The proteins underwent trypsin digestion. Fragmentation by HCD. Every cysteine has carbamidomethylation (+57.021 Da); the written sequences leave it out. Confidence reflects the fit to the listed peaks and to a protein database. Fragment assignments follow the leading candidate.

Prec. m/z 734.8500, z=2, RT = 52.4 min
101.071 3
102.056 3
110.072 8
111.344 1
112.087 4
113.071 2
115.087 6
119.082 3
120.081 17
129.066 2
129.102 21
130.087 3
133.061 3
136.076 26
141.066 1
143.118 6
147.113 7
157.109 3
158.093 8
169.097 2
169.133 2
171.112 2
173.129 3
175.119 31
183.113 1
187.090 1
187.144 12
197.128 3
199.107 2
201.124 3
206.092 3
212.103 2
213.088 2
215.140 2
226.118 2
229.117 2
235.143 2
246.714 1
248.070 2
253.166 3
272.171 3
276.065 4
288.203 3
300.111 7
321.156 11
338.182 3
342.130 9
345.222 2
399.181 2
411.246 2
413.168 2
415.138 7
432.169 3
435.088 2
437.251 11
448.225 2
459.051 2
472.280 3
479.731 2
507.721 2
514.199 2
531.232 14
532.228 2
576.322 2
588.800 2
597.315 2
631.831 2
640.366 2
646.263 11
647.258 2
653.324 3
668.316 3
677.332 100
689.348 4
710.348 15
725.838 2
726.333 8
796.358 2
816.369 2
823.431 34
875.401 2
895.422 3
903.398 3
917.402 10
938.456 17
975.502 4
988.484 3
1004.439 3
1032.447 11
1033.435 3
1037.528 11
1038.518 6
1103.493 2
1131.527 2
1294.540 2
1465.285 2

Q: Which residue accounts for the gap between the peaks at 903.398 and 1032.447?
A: The distance between the peaks is 129.049, which fits the residue mass of glutamate (E), 129.043.

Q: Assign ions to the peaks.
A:
y1	175.119
y2	338.182
y3	437.251
y5	653.324
y6	710.348
y7	823.431
y8	938.456
y9	1037.528
y10^2	597.315
y11^2	677.332
b2	276.065
b3	432.169
b4	531.232
b5	646.263
b7	816.369
b8	903.398
b9	1032.447
y1-H2O	157.109
y1-NH3	158.093
y2-NH3	321.156
y10-NH3^2	588.800
b3-NH3	415.138
b9-H2O^2	507.721
a2	248.070
a8	875.401
precursor-H2O^2	725.838
precursor-NH3^2	726.333
internal LG-CO	143.118
internal LG	171.112
internal DL-CO	201.124
internal DL	229.117
imm. E	102.056
imm. R-NH3	112.087
imm. Y	136.076

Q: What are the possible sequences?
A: DCRVDLGSEVYR
Estimated probability: 0.99